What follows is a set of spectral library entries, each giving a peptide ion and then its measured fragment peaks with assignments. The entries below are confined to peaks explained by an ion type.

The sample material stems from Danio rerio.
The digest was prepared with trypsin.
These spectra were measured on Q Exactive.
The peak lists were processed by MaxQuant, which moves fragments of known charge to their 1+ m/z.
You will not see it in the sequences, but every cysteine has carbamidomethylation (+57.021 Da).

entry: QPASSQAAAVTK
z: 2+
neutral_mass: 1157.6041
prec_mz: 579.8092
101.071 : 13 [a1],
129.102 : 60 [y1-H2O],
130.086 : 25 [y1-NH3],
147.112 : 56 [y1],
208.107 : 24 [b2-H2O],
209.093 : 38 [b2-NH3],
248.160 : 100 [y2],
347.230 : 28 [y3],
418.266 : 27 [y4],
489.303 : 23 [y5],
560.340 : 37 [y6],
653.283 : 10 [b7-NH3],
688.403 : 24 [y7],
723.340 : 21 [b8-H2O],
775.426 : 38 [y8],
794.375 : 60 [b9-H2O],
893.440 : 46 [b10-H2O],
933.490 : 22 [y10]
Est. probability: 99%